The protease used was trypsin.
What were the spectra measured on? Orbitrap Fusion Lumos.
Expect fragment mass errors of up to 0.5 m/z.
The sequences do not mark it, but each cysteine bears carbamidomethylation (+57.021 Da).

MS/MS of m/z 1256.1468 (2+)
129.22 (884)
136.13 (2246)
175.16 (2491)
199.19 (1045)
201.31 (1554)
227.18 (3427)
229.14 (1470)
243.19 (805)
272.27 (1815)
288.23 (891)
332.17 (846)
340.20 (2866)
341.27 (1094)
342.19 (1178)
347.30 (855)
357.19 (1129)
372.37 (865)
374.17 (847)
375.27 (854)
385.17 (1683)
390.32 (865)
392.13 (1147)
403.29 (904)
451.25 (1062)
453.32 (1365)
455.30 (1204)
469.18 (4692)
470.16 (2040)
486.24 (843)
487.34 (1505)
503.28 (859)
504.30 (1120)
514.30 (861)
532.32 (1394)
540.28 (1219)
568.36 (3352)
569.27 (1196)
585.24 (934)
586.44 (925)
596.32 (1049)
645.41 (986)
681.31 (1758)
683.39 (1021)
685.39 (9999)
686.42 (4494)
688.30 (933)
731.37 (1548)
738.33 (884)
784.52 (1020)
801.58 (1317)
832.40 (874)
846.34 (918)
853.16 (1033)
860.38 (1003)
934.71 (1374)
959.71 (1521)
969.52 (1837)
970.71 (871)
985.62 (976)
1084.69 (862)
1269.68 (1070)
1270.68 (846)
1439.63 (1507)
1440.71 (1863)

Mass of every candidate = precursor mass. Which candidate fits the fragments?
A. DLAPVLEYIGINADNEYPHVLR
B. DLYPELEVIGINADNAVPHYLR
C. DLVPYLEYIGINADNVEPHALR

The peptide is DLYPELEVIGINADNAVPHYLR (B). Ion matches (b and y): 6 for A, 14 for B and 3 for C.

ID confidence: almost certain, 99%
Peak annotations: immonium Y = 136.13; y1 = 175.16; b2 = 229.14; y2 = 288.23; b3-H2O = 374.17; b3 = 392.13; y3 = 451.25; y5 = 685.39; y5 M+1 = 686.42; b6 = 731.37; y6 = 784.52; a7 = 832.40; b7 = 860.38; y8 = 969.52; y8 M+1 = 970.71; y9 = 1084.69; y11 = 1269.68; y11 M+1 = 1270.68; y13 = 1439.63